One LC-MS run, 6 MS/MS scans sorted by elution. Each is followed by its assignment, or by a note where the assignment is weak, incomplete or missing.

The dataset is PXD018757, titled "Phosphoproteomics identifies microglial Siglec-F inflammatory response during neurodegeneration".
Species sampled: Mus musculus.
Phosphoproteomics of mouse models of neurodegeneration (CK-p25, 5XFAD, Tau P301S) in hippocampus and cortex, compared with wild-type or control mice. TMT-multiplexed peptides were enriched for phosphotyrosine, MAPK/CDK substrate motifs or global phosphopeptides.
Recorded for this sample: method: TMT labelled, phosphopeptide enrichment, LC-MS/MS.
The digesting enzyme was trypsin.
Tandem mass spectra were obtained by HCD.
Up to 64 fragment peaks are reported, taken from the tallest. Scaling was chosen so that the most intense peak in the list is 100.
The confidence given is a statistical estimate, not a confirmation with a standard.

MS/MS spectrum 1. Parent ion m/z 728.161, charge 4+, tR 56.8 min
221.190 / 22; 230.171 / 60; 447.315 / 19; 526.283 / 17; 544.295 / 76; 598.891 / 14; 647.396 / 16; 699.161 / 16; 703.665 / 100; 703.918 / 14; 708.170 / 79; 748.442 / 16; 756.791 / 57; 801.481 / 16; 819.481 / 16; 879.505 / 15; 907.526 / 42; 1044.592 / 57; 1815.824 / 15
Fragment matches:
ion	m/z
whole tag	230.171
y2	447.315
b4-H3PO4	544.295
y4	647.396
precursor-H3PO4 4+	703.665
precursor-H3PO4 4+ M+1	703.918
y5	748.442
y15 3+	756.791
y11 2+	801.481
y6	819.481
y13 2+	907.526
y8	1044.592
Assignment: [+229.1629]-SASS[+79.9663]PK[+229.1629]PDTK[+229.1629]VPQATAEAK[+229.1629] (confidence 0.60) or [+229.1629]-SAS[+79.9663]SPK[+229.1629]PDTK[+229.1629]VPQATAEAK[+229.1629] (confidence 0.20) or [+229.1629]-S[+79.9663]ASSPK[+229.1629]PDTK[+229.1629]VPQATAEAK[+229.1629] (confidence 0.10)
The fragments leave the site open.
Organism: Mus musculus

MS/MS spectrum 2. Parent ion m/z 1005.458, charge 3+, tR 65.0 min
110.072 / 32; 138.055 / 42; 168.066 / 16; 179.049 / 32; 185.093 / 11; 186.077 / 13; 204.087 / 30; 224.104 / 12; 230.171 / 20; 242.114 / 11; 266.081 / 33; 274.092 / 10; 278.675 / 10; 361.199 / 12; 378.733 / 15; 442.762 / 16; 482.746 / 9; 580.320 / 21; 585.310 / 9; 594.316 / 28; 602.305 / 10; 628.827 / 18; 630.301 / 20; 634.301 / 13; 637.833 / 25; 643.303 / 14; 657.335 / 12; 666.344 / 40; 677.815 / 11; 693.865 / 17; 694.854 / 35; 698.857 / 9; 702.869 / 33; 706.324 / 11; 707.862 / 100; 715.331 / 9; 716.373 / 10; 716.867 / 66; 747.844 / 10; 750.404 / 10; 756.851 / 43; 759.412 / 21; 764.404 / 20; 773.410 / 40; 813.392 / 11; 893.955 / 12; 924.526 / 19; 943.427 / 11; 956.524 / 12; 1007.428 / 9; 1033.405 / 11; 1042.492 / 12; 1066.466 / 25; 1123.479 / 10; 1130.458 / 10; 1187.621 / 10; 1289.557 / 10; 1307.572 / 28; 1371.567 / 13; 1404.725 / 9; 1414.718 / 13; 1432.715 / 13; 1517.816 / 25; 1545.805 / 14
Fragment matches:
ion	m/z
H immonium	110.072
y1	179.049
internal-PS	185.093
internal-PSG-H2O	224.104
whole tag	230.171
internal-PSG	242.114
y2	266.081
b3-H3PO4 2+	278.675
b5-H3PO4 2+	378.733
b6-H3PO4 2+	442.762
b6-H2O 2+	482.746
b9-H3PO4 2+	594.316
b9-H2O 2+	634.301
b10-H3PO4 2+	637.833
b9 2+	643.303
b11-H3PO4 2+	666.344
b10-H2O 2+	677.815
b11-H2O 2+	706.324
b11 2+	715.331
b12-H3PO4 2+	716.867
b12-H2O 2+	756.851
b13-H3PO4 2+	773.410
b13-H2O 2+	813.392
b16-H3PO4 2+	893.955
y9	1033.405
y10-CH4SO	1066.466
y11-CH4SO	1123.479
y10	1130.458
b9-H3PO4	1187.621
y13-CH4SO	1307.572
y13	1371.567
b12-H3PO4	1432.715
b13-H3PO4	1545.805
Assignment: [+229.1629]-S[+79.9663]RTLSQSSESGTLPSGPPGHTM[+15.9949]EVSC[+57.0215] (confidence 0.60) or [+229.1629]-SRTLS[+79.9663]QSSESGTLPSGPPGHTM[+15.9949]EVSC[+57.0215] (confidence 0.20) or [+229.1629]-SRT[+79.9663]LSQSSESGTLPSGPPGHTM[+15.9949]EVSC[+57.0215] (confidence 0.10)
The fragments leave the site open.
Organism: Mus musculus

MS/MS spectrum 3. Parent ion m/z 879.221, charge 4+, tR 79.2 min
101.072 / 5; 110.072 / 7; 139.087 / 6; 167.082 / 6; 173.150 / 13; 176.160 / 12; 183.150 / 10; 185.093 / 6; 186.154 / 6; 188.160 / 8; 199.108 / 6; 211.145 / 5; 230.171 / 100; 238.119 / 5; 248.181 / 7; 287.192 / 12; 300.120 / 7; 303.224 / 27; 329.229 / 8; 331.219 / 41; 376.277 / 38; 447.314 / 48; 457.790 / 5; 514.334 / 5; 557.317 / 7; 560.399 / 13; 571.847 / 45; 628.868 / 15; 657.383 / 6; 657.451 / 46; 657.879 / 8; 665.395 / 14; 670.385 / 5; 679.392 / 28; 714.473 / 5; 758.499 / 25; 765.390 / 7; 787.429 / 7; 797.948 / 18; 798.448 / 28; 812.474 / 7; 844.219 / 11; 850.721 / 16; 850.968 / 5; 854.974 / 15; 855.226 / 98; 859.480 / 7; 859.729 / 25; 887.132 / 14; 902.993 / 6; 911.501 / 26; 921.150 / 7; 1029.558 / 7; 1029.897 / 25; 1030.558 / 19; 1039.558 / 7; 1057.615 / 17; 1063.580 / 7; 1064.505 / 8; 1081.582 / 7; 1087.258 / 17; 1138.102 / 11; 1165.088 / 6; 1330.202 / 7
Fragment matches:
ion	m/z
internal-SP-H2O	167.082
internal-PI-CO	183.150
internal-SP	185.093
internal-TP	199.108
internal-PI	211.145
whole tag	230.171
internal-PSD	300.120
a1	303.224
y4 2+	329.229
b1	331.219
y1	376.277
y2	447.314
b4 2+	457.790
b5 2+	514.334
b3	557.317
y3	560.399
b6 2+	571.847
b7 2+	628.868
y4	657.451
b8-H2O 2+	670.385
b8 2+	679.392
y5	758.499
b11-H3PO4 2+	797.948
b11-H3PO4 2+ M+1	798.448
internal-PEK[+229.1629]LD	812.474
y15-NH3 2+	902.993
y15 2+	911.501
y8	1057.615
Assignment: [+229.1629]-TPEK[+229.1629]LDNTPAS[+79.9663]PPRSPTEPSDTPIAK[+229.1629] (confidence 0.75) or [+229.1629]-TPEK[+229.1629]LDNT[+79.9663]PASPPRSPTEPSDTPIAK[+229.1629] (confidence 0.25)
The fragments leave the site open.
Organism: Mus musculus

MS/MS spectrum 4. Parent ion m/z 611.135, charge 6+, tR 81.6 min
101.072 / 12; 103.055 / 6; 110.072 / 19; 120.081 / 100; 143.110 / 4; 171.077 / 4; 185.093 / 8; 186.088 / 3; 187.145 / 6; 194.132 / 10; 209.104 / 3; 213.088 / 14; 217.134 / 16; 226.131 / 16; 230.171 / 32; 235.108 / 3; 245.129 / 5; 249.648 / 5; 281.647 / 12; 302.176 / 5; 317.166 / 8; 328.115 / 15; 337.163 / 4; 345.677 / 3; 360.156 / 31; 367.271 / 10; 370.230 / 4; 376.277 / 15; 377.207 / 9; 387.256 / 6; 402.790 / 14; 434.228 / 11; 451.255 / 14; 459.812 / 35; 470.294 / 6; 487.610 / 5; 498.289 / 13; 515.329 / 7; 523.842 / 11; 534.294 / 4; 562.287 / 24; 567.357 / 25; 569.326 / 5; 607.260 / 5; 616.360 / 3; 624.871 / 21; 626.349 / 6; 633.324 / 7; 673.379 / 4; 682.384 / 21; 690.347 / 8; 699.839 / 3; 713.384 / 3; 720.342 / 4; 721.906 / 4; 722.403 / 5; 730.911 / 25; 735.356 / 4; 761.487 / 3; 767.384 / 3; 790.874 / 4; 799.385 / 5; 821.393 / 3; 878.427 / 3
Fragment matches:
ion	m/z
Q immonium	101.072
H immonium	110.072
F immonium	120.081
internal-PD-CO	185.093
internal-GQ	186.088
internal-HA	209.104
internal-PD	213.088
internal-PF-CO	217.134
whole tag	230.171
internal-PF	245.129
internal-PDD	328.115
internal-HAQ	337.163
internal-PFD	360.156
y2 2+	367.271
b2-CH4SO	370.230
y1	376.277
b1	377.207
y3 2+	402.790
b2	434.228
y4 2+	459.812
y9 3+	487.610
b3-CH4SO	498.289
y5-NH3 2+	515.329
y5 2+	523.842
a3	534.294
b3	562.287
y6 2+	567.357
b4-CH4SO	569.326
y7-NH3 2+	616.360
y7 2+	624.871
b5-CH4SO	626.349
b4	633.324
y8-H2O 2+	673.379
y8 2+	682.384
b5	690.347
b12-H3PO4 2+	699.839
b6-CH4SO	713.384
y9-H2O 2+	721.906
y9-NH3 2+	722.403
y9 2+	730.911
b13-H3PO4 2+	735.356
b14-H3PO4 2+	799.385
b7	878.427
Assignment: [+229.1629]-M[+15.9949]GQAGSTISNS[+79.9663]HAQPFDFPDDSQNAK[+229.1629]K[+229.1629] (confidence 0.50) or [+229.1629]-M[+15.9949]GQAGSTIS[+79.9663]NSHAQPFDFPDDSQNAK[+229.1629]K[+229.1629] (confidence 0.35) or [+229.1629]-M[+15.9949]GQAGS[+79.9663]TISNSHAQPFDFPDDSQNAK[+229.1629]K[+229.1629] (confidence 0.10)
The fragments leave the site open.
Organism: Mus musculus

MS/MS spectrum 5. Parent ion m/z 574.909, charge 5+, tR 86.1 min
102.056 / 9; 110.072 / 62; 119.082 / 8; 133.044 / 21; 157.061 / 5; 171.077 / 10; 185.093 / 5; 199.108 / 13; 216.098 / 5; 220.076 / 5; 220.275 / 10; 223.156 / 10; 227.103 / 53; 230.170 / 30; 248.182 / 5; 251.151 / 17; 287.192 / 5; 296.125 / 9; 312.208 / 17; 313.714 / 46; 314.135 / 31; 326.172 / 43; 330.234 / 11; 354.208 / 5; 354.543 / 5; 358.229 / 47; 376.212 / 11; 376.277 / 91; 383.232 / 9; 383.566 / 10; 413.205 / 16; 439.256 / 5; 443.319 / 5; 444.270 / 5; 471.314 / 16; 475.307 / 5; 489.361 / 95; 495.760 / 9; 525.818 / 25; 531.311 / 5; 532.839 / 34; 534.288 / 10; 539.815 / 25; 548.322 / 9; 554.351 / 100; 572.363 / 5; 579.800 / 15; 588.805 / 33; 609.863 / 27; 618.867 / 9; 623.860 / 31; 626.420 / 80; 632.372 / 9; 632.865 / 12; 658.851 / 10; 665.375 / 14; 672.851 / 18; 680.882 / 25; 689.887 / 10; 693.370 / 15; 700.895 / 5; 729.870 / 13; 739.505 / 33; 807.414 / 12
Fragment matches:
ion	m/z
E immonium	102.056
H immonium	110.072
C(cam) immonium	133.044
internal-SP	185.093
internal-TP	199.108
internal-NT	216.098
internal-IH-CO	223.156
internal-PE	227.103
whole tag	230.170
internal-IH	251.151
b1	287.192
internal-SPE-H2O	296.125
y3 2+	313.714
internal-SPE	314.135
internal-PEV	326.172
a2	330.234
b2	358.229
y1	376.277
internal-AITP	383.232
internal-SPEV	413.205
internal-PEVI	439.256
a3	443.319
b3	471.314
y6-H2O 2+	475.307
y2	489.361
y7 2+	532.839
b9-H3PO4 2+	539.815
b4-H2O	554.351
b4	572.363
b9-H2O 2+	579.800
b9 2+	588.805
b11-H3PO4 2+	623.860
y3	626.420
b11 2+	672.851
b12-H3PO4 2+	680.882
b12 2+	729.870
y4	739.505
Assignment: [+229.1629]-GAITPPRSS[+79.9663]PANTC[+57.0215]SPEVIHLK[+229.1629] (confidence 0.60) or [+229.1629]-GAIT[+79.9663]PPRSSPANTC[+57.0215]SPEVIHLK[+229.1629] (confidence 0.20) or [+229.1629]-GAITPPRS[+79.9663]SPANTC[+57.0215]SPEVIHLK[+229.1629] (confidence 0.15)
The fragments leave the site open.
Organism: Mus musculus

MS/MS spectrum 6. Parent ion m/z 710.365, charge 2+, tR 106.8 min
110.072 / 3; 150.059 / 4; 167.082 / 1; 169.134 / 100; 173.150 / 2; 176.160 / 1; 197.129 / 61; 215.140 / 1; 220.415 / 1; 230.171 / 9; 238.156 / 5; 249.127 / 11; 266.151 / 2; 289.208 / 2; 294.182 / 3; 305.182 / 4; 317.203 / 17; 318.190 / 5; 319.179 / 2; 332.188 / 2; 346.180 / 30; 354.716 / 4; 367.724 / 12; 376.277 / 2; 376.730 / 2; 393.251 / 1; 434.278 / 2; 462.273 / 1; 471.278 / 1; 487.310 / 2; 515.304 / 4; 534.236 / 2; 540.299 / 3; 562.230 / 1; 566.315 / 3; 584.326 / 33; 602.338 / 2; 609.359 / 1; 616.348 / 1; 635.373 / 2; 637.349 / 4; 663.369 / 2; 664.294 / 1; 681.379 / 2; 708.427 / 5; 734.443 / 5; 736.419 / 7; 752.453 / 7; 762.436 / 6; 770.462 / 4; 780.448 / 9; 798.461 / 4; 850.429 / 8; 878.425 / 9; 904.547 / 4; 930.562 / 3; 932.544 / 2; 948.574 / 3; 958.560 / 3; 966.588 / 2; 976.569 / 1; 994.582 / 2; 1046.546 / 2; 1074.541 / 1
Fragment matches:
ion	m/z
y1	150.059
whole tag	230.171
y2	249.127
a1	289.208
internal-PVP	294.182
b1	317.203
y3	346.180
internal-PVPV	393.251
a3	487.310
b3	515.304
internal-PTS[+79.9663]PV	562.230
b4-H3PO4	584.326
b4-H2O	664.294
b5-H3PO4	681.379
b6-H3PO4	780.448
a6	850.429
b6	878.425
b8-H3PO4	976.569
a8	1046.546
b8	1074.541
Assignment: [+229.1629]-SPTS[+79.9663]PVPVPVM (confidence 0.99)
Calculated mass: 1418.7083 Da | Bonds covered: 6 of 10 | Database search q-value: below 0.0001 | Organism: Mus musculus | Order not fixed by the main ion series: P2-T3, S4-V6, P7-V8